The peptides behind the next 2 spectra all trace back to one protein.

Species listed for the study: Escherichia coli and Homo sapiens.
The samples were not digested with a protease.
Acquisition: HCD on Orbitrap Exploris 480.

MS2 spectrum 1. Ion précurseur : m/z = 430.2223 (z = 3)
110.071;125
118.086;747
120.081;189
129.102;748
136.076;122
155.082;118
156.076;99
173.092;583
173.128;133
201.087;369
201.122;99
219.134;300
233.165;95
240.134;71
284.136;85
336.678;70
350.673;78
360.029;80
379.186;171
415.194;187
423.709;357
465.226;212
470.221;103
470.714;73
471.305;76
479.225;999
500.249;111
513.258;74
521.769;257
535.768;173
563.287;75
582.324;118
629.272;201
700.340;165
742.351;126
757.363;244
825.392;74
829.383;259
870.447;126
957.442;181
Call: AEKAYHEQLTV 99%
Ions assigned: y1 +V (118.086) | y2 +T (219.134) | b2 +AE (201.087) | b5 +KAY (563.287) | b6 +H (700.340) | b6²⁺ (350.673) | b7 +E (829.383) | b7²⁺ (415.194) | b8 +Q (957.442) | b8²⁺ (479.225) | b9²⁺ +L (535.768) | y2-H2O (201.122) | b8-H2O²⁺ (470.221) | b8-NH3²⁺ (470.714) | a2 (173.092) | imm. H (110.071) | imm. Y (136.076)

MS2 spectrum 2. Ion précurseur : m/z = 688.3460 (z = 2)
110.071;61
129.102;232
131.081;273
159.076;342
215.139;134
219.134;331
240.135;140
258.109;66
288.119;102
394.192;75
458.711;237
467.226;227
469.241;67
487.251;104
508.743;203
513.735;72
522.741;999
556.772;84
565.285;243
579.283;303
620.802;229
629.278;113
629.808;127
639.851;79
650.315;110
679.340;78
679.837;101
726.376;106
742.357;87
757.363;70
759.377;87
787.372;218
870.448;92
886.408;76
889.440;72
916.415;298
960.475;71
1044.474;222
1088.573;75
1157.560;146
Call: SAEKAYHEQLTV 99%
Ions assigned: y2 +TV (219.134) | y6 (726.376) | y7 +Y (889.440) | y8 +A (960.475) | y9 +K (1088.573) | b2 +SA (159.076) | b3 +E (288.119) | b5 +KA (487.251) | b6 +Y (650.315) | b7 +H (787.372) | b7²⁺ (394.192) | b8 +E (916.415) | b8²⁺ (458.711) | b9 +Q (1044.474) | b9²⁺ (522.741) | b10 +L (1157.560) | b10²⁺ (579.283) | b11²⁺ +T (629.808) | b5-H2O (469.241) | b9-H2O²⁺ (513.735) | b11-H2O²⁺ (620.802) | a2 (131.081) | a7 (759.377) | prec-H2O²⁺ (679.340) | prec-NH3²⁺ (679.837) | int. LT (215.139) | int. EQ (258.109) | imm. H (110.071)

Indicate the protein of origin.
Tubulin alpha-1C chain (TUBA1C, Q9BQE3, Homo sapiens).

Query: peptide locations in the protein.
SAEKAYHEQLTV (277-288), AEKAYHEQLTV (278-288).

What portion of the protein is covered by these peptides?
Coverage: 12 of 449 residues, 3%.